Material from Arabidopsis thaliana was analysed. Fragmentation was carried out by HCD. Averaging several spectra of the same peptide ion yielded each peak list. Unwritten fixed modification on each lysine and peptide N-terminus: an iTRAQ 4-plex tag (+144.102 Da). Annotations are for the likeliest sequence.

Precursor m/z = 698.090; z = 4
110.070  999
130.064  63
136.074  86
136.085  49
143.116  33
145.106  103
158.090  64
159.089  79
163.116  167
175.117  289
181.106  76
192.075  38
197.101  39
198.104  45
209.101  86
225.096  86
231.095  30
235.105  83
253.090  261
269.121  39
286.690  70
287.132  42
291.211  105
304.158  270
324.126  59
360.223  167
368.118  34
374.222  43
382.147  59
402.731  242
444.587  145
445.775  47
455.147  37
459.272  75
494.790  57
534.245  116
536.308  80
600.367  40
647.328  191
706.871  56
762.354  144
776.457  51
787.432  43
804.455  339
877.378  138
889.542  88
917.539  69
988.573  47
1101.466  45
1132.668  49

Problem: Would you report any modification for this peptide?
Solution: No modifications to list.

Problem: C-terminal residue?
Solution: R, that is, arginine.

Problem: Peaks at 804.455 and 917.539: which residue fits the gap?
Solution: The spacing of 113.084 matches leucine or isoleucine (L/I), whose residue mass is 113.084.

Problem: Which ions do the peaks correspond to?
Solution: 175.117 y1 +R; 304.158 y2 +E; 534.245 y4 +TE; 647.328 y5 +I; 762.354 y6 +D; 877.378 y7 +D; 1101.466 y9 +SH; 600.367 b3 +RIW; 374.222 b4^2 +F; 804.455 b5 +G; 402.731 b5^2; 917.539 b6 +I; 459.272 b6^2; 988.573 b7 +A; 494.790 b7^2; 706.871 b11^2; 158.090 y1-NH3; 287.132 y2-NH3; 787.432 b5-NH3; 536.308 b8-H2O^2; 776.457 a5; 889.542 a6; 181.106 AH-CO internal; 197.101 SH-CO internal; 209.101 AH internal; 225.096 SH internal; 231.095 TE internal; 253.090 HD internal; 324.126 AHD internal; 368.118 HDD internal; 455.147 SHDD internal; 110.070 imm H; 159.089 imm W; 145.106 tag ion

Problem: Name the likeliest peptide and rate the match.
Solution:
1. RIWFGIATAHDFESHDDITEER 0.99